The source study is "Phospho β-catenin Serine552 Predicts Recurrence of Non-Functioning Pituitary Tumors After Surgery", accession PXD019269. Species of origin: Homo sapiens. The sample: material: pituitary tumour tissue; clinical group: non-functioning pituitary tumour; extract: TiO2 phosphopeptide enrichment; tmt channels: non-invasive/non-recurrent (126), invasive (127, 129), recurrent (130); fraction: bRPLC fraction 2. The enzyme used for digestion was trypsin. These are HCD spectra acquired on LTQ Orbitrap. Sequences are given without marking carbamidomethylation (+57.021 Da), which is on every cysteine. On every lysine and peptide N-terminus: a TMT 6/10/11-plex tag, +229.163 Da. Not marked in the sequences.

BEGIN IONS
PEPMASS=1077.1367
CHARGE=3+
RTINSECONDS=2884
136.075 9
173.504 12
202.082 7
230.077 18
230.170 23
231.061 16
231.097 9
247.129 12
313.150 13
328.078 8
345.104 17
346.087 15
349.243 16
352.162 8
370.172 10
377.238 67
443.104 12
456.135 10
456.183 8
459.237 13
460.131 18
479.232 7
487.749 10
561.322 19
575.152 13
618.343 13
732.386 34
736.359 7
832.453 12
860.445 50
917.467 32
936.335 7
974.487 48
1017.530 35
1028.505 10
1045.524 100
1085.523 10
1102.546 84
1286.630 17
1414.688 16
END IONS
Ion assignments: 247.129 = y2 | 936.335 = y8 | 377.238 = b1 | 561.322 = b3 | 618.343 = b4 | 732.386 = b5 | 860.445 = b6 | 917.467 = b7 | 974.487 = b8 | 1045.524 = b9 | 1102.546 = b10 | 1286.630 = b12 | 1414.688 = b13 | 1028.505 = b9-NH3 | 1085.523 = b10-NH3 | 349.243 = a1 | 832.453 = a6 | 1017.530 = a9 | 202.082 = int GSG | 230.077 = int DN | 231.061 = int DD | 231.097 = int TE | 313.150 = int PSQ | 345.104 = int DND | 346.087 = int DDD | 370.172 = int GPSQ | 460.131 = int DNDD | 136.075 = imm. Y | 230.170 = tag ion
Suggested sequence: FPSGNQGGAGPSQGSGGGTGGSVYTEDNDDDL
Reliability: fairly confident, 90%
Runners-up: none in contention
Modifications: only the fixed ones; Molecular formula: C129[13C]4H198N37[15N]O56; Mass error: -1.1 ppm; Explained intensity: 87%; Cleavages seen: 13 of 31; Protein: Transitional endoplasmic reticulum ATPase (VCP, P55072); Taxon: Homo sapiens; Order not shown by the fragments: P2-S3, P11-S12, G14-Y24, T25-D30, D31-L32